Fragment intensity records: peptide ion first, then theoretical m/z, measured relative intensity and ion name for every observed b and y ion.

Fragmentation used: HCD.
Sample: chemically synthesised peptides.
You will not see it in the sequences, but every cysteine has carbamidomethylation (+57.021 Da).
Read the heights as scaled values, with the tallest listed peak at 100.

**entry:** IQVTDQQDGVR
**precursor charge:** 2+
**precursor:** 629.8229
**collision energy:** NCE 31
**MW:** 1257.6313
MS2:
1145.55 : 3 "y10"
1017.50 : 100 "y9"
918.43 : 69 "y8"
817.38 : 22 "y7"
702.35 : 21 "y6"
574.29 : 10 "y5"
573.28 : 3 "y10^2+"
509.25 : 2 "y9^2+"
459.72 : 3 "y8^2+"
446.24 : 16 "y4"
442.27 : 2 "b4"
341.22 : 11 "b3"
331.21 : 31 "y3"
274.19 : 1 "y2"
242.15 : 74 "b2"
175.12 : 5 "y1"
END

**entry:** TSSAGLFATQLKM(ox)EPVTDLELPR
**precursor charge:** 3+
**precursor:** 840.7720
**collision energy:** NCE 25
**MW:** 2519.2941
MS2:
1481.73 : 10 "b14"
1352.69 : 2 "b13"
1315.66 : 5 "y11"
1210.13 : 5 "y22^2+"
1205.65 : 5 "b12"
1168.62 : 6 "y10"
1166.61 : 35 "y21^2+"
1125.07 : 4 "b21^2+"
1123.10 : 21 "y20^2+"
1087.58 : 65 "y19^2+"
1077.56 : 7 "b11"
1068.53 : 2 "b20^2+"
1059.07 : 17 "y18^2+"
1039.58 : 55 "y9"
1002.53 : 100 "y17^2+"
964.47 : 5 "b10"
947.47 : 5 "b18^2+"
942.53 : 10 "y8"
928.99 : 56 "y16^2+"
893.47 : 31 "y15^2+"
843.46 : 44 "y7"
842.95 : 11 "y14^2+"
839.43 : 8 "b16^2+"
836.41 : 6 "b9"
789.90 : 5 "b15^2+"
778.92 : 11 "y13^2+"
742.41 : 11 "y6"
741.37 : 31 "b14^2+"
735.37 : 6 "b8"
722.38 : 23 "y12^2+"
676.85 : 2 "b13^2+"
664.33 : 10 "b7"
658.33 : 5 "y11^2+"
627.38 : 14 "y5"
603.33 : 2 "b12^2+"
520.29 : 31 "y9^2+"
517.26 : 17 "b6"
514.30 : 10 "y4"
422.23 : 1 "y7^2+"
404.18 : 6 "b5"
385.26 : 8 "y3"
347.16 : 6 "b4"
276.12 : 4 "b3"
272.17 : 12 "y2"
189.09 : 25 "b2"
175.12 : 2 "y1"
END

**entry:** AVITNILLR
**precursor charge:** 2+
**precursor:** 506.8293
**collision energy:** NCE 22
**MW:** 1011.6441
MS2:
842.55 : 100 "y7"
838.54 : 2 "b8"
729.46 : 89 "y6"
725.46 : 4 "b7"
628.41 : 36 "y5"
612.37 : 6 "b6"
514.37 : 12 "y4"
499.29 : 3 "b5"
471.31 : 5 "y8^2+"
421.78 : 79 "y7^2+"
401.29 : 22 "y3"
385.24 : 11 "b4"
365.23 : 2 "y6^2+"
288.20 : 13 "y2"
284.20 : 23 "b3"
175.12 : 10 "y1"
171.11 : 66 "b2"
END

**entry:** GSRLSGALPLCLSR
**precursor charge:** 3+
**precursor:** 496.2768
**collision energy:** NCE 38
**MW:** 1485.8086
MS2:
745.40 : 97 "y6"
742.42 : 37 "b8"
648.35 : 57 "y5"
629.34 : 100 "b7"
558.30 : 16 "b6"
535.27 : 80 "y4"
501.28 : 3 "b5"
414.25 : 3 "b4"
375.24 : 15 "y3"
373.20 : 24 "y6^2+"
315.17 : 2 "b7^2+"
262.15 : 8 "y2"
175.12 : 13 "y1"
145.06 : 2 "b2"
END

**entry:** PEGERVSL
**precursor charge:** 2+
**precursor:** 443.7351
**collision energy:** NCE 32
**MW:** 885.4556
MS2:
789.41 : 100 "y7"
755.37 : 1 "b7"
668.34 : 1 "b6"
660.37 : 84 "y6"
603.35 : 3 "y5"
569.27 : 2 "b5"
474.30 : 5 "y4"
378.19 : 4 "b7^2+"
285.14 : 3 "b5^2+"
227.10 : 14 "b2"
219.13 : 3 "y2"
132.10 : 5 "y1"
END

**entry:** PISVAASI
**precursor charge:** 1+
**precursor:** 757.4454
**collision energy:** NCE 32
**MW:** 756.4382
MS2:
539.32 : 56 "b6"
468.28 : 94 "b5"
397.24 : 63 "b4"
298.18 : 100 "b3"
290.17 : 10 "y3"
219.13 : 27 "y2"
211.14 : 40 "b2"
END

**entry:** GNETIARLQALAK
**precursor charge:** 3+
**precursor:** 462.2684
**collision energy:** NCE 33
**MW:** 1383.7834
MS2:
870.55 : 4 "y8"
643.41 : 4 "y6"
607.37 : 38 "y11^2+"
542.85 : 61 "y10^2+"
530.33 : 3 "y5"
492.32 : 100 "y9^2+"
435.78 : 88 "y8^2+"
402.27 : 12 "y4"
402.16 : 2 "b4"
400.26 : 14 "y7^2+"
331.23 : 10 "y3"
301.11 : 8 "b3"
218.15 : 57 "y2"
172.07 : 56 "b2"
147.11 : 59 "y1"
END

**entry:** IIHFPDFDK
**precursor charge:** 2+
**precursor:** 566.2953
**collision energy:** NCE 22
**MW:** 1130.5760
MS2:
985.48 : 3 "b8"
905.42 : 18 "y7"
768.36 : 18 "y6"
723.38 : 4 "b6"
621.29 : 13 "y5"
511.30 : 7 "b4"
509.75 : 11 "y8^2+"
453.21 : 100 "y7^2+"
409.21 : 7 "y3"
364.23 : 17 "b3"
262.14 : 1 "y2"
227.18 : 6 "b2"
147.11 : 3 "y1"
END

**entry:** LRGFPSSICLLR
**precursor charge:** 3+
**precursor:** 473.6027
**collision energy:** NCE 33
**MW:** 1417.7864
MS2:
858.48 : 4 "b8"
848.47 : 5 "y7"
761.43 : 13 "y6"
745.40 : 26 "b7"
674.40 : 17 "y5"
658.37 : 7 "b6"
561.32 : 100 "y4"
474.28 : 36 "b4"
473.26 : 1 "y8^2+"
401.29 : 24 "y3"
373.20 : 1 "b7^2+"
337.70 : 3 "y5^2+"
329.69 : 1 "b6^2+"
327.21 : 2 "b3"
288.20 : 12 "y2"
286.17 : 6 "b5^2+"
281.16 : 5 "y4^2+"
270.19 : 2 "b2"
175.12 : 14 "y1"
END

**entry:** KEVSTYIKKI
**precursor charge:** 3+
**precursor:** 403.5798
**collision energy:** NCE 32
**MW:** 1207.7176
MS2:
949.54 : 6 "b8"
852.52 : 21 "y7"
821.44 : 4 "b7"
765.49 : 8 "y6"
708.36 : 12 "b6"
664.44 : 19 "y5"
545.29 : 27 "b5"
540.82 : 6 "y9^2+"
501.38 : 40 "y4"
476.30 : 6 "y8^2+"
475.27 : 4 "b8^2+"
444.25 : 15 "b4"
426.76 : 12 "y7^2+"
388.29 : 92 "y3"
383.25 : 8 "y6^2+"
357.21 : 19 "b3"
332.72 : 12 "y5^2+"
260.20 : 100 "y2"
258.14 : 10 "b2"
251.19 : 8 "y4^2+"
132.10 : 15 "y1"
END

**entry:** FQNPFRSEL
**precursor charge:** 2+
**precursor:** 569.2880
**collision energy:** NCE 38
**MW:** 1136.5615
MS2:
990.50 : 4 "y8"
862.44 : 81 "y7"
748.40 : 100 "y6"
651.35 : 11 "y5"
504.28 : 9 "y4"
390.18 : 4 "b3"
374.70 : 6 "y6^2+"
276.13 : 35 "b2"
132.10 : 5 "y1"
END